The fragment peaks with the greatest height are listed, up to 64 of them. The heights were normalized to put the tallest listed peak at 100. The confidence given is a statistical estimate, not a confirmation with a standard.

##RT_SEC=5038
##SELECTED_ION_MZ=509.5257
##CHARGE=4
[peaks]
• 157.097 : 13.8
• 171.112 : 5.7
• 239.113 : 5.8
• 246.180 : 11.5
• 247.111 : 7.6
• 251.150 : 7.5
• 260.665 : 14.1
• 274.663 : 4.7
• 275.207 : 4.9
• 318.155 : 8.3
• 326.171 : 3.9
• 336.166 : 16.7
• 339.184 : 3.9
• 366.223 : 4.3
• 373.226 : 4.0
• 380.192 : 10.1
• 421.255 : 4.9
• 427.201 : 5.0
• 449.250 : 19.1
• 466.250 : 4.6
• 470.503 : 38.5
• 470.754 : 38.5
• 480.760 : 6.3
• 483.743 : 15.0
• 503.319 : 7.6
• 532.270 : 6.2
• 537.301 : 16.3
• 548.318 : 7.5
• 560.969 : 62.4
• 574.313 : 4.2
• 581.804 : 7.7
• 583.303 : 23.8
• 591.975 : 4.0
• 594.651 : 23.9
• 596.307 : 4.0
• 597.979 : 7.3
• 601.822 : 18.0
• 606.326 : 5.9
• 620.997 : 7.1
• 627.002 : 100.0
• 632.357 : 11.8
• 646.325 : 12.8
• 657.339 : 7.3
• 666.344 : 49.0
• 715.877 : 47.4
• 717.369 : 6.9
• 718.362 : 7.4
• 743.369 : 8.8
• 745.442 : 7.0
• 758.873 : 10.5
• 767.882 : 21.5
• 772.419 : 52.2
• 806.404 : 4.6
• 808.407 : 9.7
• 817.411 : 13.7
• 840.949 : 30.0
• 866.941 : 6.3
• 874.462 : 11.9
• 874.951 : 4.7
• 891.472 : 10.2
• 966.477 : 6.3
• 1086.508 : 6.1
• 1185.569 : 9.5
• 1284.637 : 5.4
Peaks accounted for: [(246.18, "y2"), (366.22, "y6^2+"), (480.76, "y8^2+"), (537.30, "y9^2+"), (601.82, "y10^2+"), (666.34, "y11^2+"), (715.88, "y12^2+"), (772.42, "y13^2+"), (840.95, "y14^2+"), (560.97, "y14^3+"), (891.47, "y15^2+"), (594.65, "y15^3+"), (627.00, "y16^3+"), (470.50, "y16^4+"), (157.10, "b2"), (657.34, "y11-H2O^2+"), (239.11, "int. TH"), (251.15, "int. HL"), (318.16, "int. PTH-H2O"), (336.17, "int. PTH"), (449.25, "int. PTHL"), (548.32, "int. PTHLV"), (470.75, "y16^4+ M+1")]
Possible peptides:
#1 GVPTHLVEELNDRETVVK | 0.99
Theoretical neutral mass: 2034.0746 Da
Explained intensity: 64%
Bond coverage: 11 of 17
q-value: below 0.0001
Protein: Phosphoribosylaminoimidazole-succinocarboxamide synthase (purC, A0A3E2VFG3)
Residues: 65-82
Residues whose order the peaks leave open: G1-V2, N11-D12, R13-V16, V17-K18

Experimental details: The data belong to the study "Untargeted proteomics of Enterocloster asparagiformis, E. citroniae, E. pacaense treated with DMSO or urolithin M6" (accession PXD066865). Recorded for this sample: material: cell lysate; treatment: vehicle (DMSO); time: 4 h. Protease for the digest: trypsin. MS instrument: Orbitrap Fusion.